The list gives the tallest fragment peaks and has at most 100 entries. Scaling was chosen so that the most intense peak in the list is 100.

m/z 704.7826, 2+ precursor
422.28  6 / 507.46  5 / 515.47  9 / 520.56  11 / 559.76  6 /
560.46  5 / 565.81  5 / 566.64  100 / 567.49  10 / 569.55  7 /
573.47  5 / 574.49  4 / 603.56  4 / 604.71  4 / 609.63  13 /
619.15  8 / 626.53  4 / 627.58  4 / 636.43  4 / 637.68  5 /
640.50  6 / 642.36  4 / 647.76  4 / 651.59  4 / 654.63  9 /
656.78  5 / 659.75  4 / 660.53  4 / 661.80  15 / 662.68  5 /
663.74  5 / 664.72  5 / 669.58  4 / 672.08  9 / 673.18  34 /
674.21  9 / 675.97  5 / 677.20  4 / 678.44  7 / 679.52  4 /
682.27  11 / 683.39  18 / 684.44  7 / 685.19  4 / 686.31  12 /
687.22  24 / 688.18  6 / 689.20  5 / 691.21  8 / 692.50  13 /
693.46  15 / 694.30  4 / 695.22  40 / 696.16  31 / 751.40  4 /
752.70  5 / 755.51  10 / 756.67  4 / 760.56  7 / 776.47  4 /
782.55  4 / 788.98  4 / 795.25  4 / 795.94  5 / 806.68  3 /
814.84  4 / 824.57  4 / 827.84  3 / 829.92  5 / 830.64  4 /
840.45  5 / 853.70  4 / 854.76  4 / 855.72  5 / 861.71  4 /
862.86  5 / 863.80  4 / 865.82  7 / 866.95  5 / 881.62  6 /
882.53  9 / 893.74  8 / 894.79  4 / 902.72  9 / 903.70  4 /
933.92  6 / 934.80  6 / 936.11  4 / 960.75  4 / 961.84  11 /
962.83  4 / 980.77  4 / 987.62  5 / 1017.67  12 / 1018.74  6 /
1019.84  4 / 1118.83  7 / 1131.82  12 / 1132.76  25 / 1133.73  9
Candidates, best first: {"M(+15.99)EDDFDAFTSSK": "99%"}
PTMs: oxidation on M1 | Chemical formula: C59H85N13O25S | Precursor error: +0.4 ppm | Bonds covered: 7 of 11 | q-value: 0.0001
Interpreted peaks:
b_4	507.46
y_5	569.55
a_5	626.53
b_5-H2O	636.43
y_6	640.50
b_5	654.63
y_7	755.51
y_7 isotope	756.67
b_7	840.45
y_8	902.72
y_8 isotope	903.70
b_8	987.62
y_9	1017.67
y_9 isotope	1018.74
y_10	1132.76
y_10 isotope	1133.73

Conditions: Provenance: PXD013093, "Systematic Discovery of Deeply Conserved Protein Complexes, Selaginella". Organism of origin: Selaginella moellendorffii. Proteolytic enzyme: trypsin. Spectra from Orbitrap Fusion Lumos. The fragment scans are low resolution (about ±0.5 m/z).